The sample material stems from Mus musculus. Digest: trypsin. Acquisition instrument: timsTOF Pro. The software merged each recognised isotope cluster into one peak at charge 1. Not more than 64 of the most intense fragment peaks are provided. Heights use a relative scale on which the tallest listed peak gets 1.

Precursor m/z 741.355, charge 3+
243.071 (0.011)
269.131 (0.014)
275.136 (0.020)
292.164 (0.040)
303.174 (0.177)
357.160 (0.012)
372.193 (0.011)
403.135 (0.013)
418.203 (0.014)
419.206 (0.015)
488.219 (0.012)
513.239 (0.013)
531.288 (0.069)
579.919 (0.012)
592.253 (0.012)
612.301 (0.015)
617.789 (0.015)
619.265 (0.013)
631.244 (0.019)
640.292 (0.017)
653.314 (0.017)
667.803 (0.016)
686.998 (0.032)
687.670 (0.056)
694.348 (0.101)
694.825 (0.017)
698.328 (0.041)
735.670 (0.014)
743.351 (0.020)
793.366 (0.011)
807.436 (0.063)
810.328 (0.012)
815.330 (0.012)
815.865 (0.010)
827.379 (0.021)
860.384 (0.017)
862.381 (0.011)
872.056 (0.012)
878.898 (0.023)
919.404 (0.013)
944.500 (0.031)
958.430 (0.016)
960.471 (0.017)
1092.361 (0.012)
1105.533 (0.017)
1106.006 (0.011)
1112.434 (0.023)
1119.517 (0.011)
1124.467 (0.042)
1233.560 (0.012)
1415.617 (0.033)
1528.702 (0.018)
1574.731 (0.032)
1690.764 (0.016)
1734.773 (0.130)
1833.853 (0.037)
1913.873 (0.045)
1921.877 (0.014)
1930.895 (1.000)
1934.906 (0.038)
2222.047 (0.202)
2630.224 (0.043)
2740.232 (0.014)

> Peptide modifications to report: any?
Yes (carbamidomethylation on C5, carbamidomethylation on C10 and deamidation on N15).

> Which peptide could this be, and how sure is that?
YKPVC(cam)NQVEC(cam)HLYLN(deam)QR
Confidence in the match: probable

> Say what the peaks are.
b2-NH3 = 275.136, b2 = 292.164, y2 = 303.174, internal-PVC(cam) = 357.160, b3-NH3 = 372.193, y3 = 418.203, y4 = 531.288, y16+++ = 686.998, y5 = 694.348, internal-PVC(cam)NQV = 698.328, precursor-NH3+++ = 735.670, y6 = 807.436, y7 = 944.500, y9 = 1233.560, b11 = 1415.617, b12 = 1528.702, y12 = 1574.731, y13 = 1734.773, y14 = 1833.853, y15-NH3 = 1913.873, y15 = 1930.895, precursor = 2222.047